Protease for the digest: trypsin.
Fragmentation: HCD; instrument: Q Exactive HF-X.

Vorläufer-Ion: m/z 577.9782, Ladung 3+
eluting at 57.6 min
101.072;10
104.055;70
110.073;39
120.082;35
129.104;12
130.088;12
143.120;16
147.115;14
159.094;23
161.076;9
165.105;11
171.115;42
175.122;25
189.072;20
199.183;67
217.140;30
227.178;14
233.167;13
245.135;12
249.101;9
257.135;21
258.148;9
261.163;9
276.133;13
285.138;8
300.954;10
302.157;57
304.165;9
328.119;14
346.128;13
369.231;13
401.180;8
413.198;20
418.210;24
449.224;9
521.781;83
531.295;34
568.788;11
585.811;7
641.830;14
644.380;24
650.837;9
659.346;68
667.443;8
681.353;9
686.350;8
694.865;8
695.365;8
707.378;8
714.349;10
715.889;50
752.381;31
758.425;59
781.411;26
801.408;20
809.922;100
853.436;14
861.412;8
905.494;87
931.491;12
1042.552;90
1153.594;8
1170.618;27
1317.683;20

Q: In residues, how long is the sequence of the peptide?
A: 14 residues in total.

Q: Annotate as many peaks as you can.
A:
809.922: y13^2+
1042.552: y8
905.494: y7
521.781: y8^2+
104.055: imm(M)
659.346: y10^2+
199.183: internal-LL-CO
758.425: y6
302.157: b3
715.889: y11^2+
171.115: b2
110.073: imm(H)
120.082: imm(F)
531.295: y4
217.140: internal-MI-CO
1170.618: y9
781.411: y12^2+
175.122: y1
418.210: y3
644.380: y5
413.198: internal-FQH
801.408: y13-NH3^2+
189.072: internal-GM
1317.683: y10
143.120: a2
227.178: internal-LL
233.167: internal-IF-CO
245.135: internal-MI
101.072: imm(Q)
650.837: y10-NH3^2+
261.163: internal-IF
449.224: internal-GMIF
161.076: internal-GM-CO
304.165: y2
401.180: y3-NH3
1153.594: y9-NH3
707.378: y11-NH3^2+
285.138: internal-HF
585.811: y9^2+

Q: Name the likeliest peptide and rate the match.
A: IGMIFQHFNLLNER
Assignment confidence: very strong

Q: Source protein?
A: Methionine ABC transporter ATP-binding protein (KII88_09370, A0AB35G1T5, Leuconostoc gelidum), residues 98 to 111; number of other genes with the same peptide: 2.

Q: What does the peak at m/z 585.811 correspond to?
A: m/z 585.811: y9^2+, the last 9 residues (QHFNLLNER), charge 2+.

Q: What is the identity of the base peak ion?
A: At m/z 809.922: y13^2+, corresponding to the last 13 residues (GMIFQHFNLLNER), charge 2+.